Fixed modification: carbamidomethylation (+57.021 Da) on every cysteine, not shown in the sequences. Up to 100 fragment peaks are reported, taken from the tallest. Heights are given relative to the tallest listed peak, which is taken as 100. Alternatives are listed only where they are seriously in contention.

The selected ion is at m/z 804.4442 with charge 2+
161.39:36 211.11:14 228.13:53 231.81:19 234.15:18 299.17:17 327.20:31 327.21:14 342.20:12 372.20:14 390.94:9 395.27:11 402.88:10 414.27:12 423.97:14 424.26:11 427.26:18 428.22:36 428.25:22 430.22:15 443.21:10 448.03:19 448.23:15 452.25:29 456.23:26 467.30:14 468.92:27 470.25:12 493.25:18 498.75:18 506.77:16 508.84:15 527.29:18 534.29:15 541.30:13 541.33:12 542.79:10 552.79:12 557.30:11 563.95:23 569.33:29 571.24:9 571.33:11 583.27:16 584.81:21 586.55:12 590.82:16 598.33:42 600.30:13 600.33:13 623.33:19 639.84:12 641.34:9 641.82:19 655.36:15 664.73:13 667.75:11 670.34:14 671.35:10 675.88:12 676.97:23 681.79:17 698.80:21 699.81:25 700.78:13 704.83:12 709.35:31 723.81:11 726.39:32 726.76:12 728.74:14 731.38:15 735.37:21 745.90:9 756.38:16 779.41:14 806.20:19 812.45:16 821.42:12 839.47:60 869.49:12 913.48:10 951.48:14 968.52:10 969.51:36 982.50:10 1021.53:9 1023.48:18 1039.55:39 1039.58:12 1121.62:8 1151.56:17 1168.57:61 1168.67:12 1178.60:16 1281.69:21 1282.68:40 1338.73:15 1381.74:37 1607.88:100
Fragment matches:
211.11 → b2-NH3
228.13 → b2
234.15 → y2
327.20 → b3
342.20 → internal-VLE
428.22 → y4
443.21 → internal-LEAE
527.29 → y5
541.33 → a5
569.33 → b5
584.81 → y11++
598.33 → y6
623.33 → b6-NH3
641.34 → y12++
709.35 → y7-NH3
726.39 → y7
731.38 → b14++
745.90 → y14-H2O++
839.47 → y8
951.48 → y9-NH3
968.52 → y9
1021.53 → y10-H2O
1039.55 → y10
1151.56 → y11-NH3
1168.57 → y11
1281.69 → y12
1607.88 → precursor
ID: VQVLEAELQAVGHSK [0.99]
PTMs: none; Error: +3.7 ppm; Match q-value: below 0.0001; Protein: Golgin A3 (GOLGA3, A0AAA9SFD3); Protein positions: 1033-1047; Protein's organism: Bos taurus; Measured neutral mass: 1606.874 Da

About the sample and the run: The sample was obtained from Bos taurus. Sample conditions: strain: Holstein (donor dams); material: pooled embryos; setting: developed in vivo; time: 8-12 cell stage. Digestion was done with trypsin. The instrument was timsTOF Pro.